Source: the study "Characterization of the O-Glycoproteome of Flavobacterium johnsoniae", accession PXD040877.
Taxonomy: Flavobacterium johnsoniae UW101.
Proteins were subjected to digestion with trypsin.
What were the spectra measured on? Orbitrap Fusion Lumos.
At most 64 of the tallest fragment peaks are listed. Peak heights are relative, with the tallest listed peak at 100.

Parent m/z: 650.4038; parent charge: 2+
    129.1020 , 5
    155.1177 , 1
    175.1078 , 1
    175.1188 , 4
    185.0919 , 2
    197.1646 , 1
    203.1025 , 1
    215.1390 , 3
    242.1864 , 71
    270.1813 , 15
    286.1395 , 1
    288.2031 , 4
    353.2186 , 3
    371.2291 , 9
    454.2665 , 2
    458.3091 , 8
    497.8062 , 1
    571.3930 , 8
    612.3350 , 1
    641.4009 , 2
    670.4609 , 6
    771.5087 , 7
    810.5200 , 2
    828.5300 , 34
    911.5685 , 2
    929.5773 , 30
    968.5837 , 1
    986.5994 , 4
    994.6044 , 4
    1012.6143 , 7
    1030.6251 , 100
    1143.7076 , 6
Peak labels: 175.1188 is y1, 288.2031 is y2, 458.3091 is y4, 571.3930 is y5, 670.4609 is y6, 771.5087 is y7, 828.5300 is y8, 929.5773 is y9, 1030.6251 is y10, 1143.7076 is y11, 270.1813 is b2, 371.2291 is b3, 810.5200 is y8-H2O, 911.5685 is y9-H2O, 353.2186 is b3-H2O, 454.2665 is b4-H2O, 612.3350 is b6-H2O, 129.1020 is a1, 242.1864 is a2, 641.4009 is parent-H2O++, 175.1078 is int TT-CO, 185.0919 is int TT-H2O, 203.1025 is int TT, 215.1390 is int IT
Top candidate: [Formyl]-KITTGTVLGIIR
How sure: more likely than not, 80%
Alternative assignments: K[Formyl]ITTGTVLGIIR, less likely, 5%
These differ only in where the modification sits.
Source protein: Secretion system C-terminal sorting domain-containing protein (Fjoh_2150, A5FHZ4)
Protein positions: 35-46
Protein's organism: Flavobacterium johnsoniae
Measured neutral mass: 1298.793 Da